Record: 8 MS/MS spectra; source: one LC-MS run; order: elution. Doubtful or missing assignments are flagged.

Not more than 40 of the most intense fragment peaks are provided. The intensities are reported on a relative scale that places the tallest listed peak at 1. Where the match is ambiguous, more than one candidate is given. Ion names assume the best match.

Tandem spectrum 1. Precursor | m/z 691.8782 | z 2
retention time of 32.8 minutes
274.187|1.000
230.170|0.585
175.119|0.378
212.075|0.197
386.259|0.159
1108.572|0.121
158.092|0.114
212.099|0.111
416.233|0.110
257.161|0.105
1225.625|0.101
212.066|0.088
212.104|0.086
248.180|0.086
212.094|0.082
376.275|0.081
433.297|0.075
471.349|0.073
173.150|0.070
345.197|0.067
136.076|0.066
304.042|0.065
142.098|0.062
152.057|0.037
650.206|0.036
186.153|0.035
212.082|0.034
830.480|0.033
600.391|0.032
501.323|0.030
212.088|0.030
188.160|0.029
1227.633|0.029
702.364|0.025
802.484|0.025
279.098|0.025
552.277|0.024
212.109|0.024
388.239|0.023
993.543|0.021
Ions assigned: no ion series assigned
Proposed peptide: no reliable match

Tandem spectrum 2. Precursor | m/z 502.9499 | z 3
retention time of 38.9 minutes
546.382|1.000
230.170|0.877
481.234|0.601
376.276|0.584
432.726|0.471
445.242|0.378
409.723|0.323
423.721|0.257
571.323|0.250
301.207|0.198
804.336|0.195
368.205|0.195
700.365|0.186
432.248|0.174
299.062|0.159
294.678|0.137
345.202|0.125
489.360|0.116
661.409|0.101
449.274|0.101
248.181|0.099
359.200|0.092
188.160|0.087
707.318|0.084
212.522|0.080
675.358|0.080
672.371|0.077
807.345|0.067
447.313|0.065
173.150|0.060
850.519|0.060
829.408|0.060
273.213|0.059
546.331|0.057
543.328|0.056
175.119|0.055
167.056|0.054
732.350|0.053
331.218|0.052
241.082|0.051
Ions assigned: 230.17 cleaved tag, 331.22 a1, 376.28 y1, 489.36 y2, 546.38 y3
Proposed peptide: (tmt)-ELTSGDEGLK(tmt), probability 0.30

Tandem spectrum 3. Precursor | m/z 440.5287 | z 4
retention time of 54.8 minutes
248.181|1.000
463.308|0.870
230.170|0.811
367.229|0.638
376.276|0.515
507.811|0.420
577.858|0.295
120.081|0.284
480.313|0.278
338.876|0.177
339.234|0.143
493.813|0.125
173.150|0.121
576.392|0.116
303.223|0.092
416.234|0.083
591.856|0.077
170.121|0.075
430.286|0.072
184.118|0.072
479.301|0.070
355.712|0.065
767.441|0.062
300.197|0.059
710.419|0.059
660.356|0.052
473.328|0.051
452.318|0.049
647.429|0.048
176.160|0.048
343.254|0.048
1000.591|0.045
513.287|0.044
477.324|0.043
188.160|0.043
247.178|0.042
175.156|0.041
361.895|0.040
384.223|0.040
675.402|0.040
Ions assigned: no ion series assigned
Proposed peptide: unknown

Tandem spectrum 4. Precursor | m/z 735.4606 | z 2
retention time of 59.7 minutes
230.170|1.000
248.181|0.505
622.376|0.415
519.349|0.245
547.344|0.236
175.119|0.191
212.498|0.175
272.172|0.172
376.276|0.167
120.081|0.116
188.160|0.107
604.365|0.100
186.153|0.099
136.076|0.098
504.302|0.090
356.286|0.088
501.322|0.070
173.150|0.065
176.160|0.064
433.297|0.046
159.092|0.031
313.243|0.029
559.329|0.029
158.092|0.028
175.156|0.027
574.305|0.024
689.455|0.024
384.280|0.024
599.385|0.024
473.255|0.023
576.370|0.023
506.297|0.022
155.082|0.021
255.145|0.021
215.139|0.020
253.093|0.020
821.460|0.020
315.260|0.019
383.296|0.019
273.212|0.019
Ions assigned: no ion series assigned
Proposed peptide: unassigned

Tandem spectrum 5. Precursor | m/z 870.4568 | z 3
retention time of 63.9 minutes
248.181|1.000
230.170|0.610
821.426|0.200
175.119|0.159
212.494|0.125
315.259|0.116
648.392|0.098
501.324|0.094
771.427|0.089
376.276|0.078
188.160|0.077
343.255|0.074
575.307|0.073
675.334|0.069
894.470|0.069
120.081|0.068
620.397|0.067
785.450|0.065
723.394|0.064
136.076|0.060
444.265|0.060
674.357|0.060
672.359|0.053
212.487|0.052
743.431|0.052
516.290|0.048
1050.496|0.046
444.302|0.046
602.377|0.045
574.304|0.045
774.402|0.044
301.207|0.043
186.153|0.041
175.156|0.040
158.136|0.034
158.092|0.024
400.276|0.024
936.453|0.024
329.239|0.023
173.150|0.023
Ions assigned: 230.17 cleaved tag, 329.24 b1, 376.28 y1, 444.27 b2, 602.38 y7++, 675.33 b4, 774.40 b5
Proposed peptide: (tmt)-VDC(cam)AVLDC(cam)EDGVAENK(tmt)K(tmt), probability 0.85
Modifications: a TMT 6/10/11-plex tag on the N-terminus, carbamidomethylation on C3, carbamidomethylation on C8, a TMT 6/10/11-plex tag on K16 and a TMT 6/10/11-plex tag on K17
Formula: C101[13C]12H188N25[15N]3O37S2
Share of listed intensity explained: 23%
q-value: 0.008

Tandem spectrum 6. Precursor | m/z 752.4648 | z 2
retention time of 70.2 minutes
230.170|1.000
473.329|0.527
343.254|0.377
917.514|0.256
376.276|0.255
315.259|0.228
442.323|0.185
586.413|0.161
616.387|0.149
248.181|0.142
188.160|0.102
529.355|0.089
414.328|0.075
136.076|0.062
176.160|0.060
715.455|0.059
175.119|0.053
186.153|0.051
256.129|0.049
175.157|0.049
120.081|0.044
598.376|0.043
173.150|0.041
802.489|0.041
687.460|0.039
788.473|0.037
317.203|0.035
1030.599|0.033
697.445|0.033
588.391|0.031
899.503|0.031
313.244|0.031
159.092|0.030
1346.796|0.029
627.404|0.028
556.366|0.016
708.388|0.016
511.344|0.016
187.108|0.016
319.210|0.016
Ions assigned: no ion series assigned
Proposed peptide: no reliable match

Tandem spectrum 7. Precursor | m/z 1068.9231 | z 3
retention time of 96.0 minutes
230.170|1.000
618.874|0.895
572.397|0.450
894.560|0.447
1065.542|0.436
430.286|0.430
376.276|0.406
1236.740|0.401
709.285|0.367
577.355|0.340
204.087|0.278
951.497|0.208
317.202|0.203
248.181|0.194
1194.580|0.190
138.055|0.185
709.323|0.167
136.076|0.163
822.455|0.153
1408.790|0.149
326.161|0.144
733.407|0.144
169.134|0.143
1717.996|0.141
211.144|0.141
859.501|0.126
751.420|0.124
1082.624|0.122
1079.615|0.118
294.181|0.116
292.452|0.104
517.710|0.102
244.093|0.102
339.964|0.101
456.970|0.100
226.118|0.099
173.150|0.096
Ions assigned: no ion series assigned
Proposed peptide: no confident match

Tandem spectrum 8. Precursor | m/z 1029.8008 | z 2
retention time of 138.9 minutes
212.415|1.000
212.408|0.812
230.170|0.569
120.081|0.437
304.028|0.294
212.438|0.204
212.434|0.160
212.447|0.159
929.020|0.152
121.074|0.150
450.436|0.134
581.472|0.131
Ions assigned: no ion series assigned
Proposed peptide: no reliable match

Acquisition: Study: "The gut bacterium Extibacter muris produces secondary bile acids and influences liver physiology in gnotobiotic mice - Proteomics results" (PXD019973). The analysed material came from Mus musculus. Sample details: material: liver. The sample was digested using trypsin. The data come from Q Exactive HF.